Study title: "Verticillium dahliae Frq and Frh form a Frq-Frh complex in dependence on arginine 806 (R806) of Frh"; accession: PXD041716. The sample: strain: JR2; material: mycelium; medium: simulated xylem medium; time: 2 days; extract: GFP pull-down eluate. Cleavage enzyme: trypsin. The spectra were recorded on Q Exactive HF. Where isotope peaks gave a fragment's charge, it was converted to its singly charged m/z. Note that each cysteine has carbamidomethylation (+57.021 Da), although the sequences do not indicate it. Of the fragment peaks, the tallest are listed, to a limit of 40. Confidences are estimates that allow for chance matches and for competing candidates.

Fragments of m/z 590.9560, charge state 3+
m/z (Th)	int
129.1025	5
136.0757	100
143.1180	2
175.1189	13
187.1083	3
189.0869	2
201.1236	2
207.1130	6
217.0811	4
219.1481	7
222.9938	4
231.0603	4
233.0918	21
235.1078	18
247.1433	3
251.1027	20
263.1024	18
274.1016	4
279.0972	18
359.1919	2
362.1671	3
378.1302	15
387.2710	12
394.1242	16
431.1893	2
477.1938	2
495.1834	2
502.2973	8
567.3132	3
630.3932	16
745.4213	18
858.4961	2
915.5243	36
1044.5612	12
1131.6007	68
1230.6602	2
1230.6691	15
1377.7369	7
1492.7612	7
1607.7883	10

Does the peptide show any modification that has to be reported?
No, none.

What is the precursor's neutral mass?
Neutral mass = 3 × (m/z − 1.00728) = 1769.846 Da.

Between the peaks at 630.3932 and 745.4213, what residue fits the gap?
The interval measures 115.0281 and matches aspartate (D), residue mass 115.0269.

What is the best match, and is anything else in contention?
YDDFVSEGIDKDLVR, 99%

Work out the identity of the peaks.
imm Y at 136.0757; y10 at 1131.6007; y8 at 915.5243; a2 at 251.1027; internal-DF-CO at 235.1078; b2 at 279.0972; y6 at 745.4213; internal-DF at 263.1024; y5 at 630.3932; b3 at 394.1242; internal-DDF at 378.1302; y11 at 1230.6691; y1 at 175.1189; y3 at 387.2710; y9 at 1044.5612; y14 at 1607.7883; y4 at 502.2973; y13 at 1492.7612; y12 at 1377.7369; internal-FV-CO at 219.1481; internal-SE at 217.0811; internal-SEG at 274.1016; internal-DD at 231.0603; internal-VS at 187.1083; internal-FV at 247.1433; internal-DDFV at 477.1938; y7 at 858.4961; internal-SE-CO at 189.0869

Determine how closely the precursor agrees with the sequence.
Compared with the calculated m/z (590.9563), the error amounts to -0.6 ppm.

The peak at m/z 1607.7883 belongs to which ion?
m/z 1607.7883 = y14; the last 14 residues (DDFVSEGIDKDLVR), charge 1+.

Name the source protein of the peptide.
C3H1-type domain-containing protein (BJF96_g7871, A0AA45AJ68), residues 260 to 274; it is shared, with other genes numbering 1.

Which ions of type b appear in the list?
b2 and b3.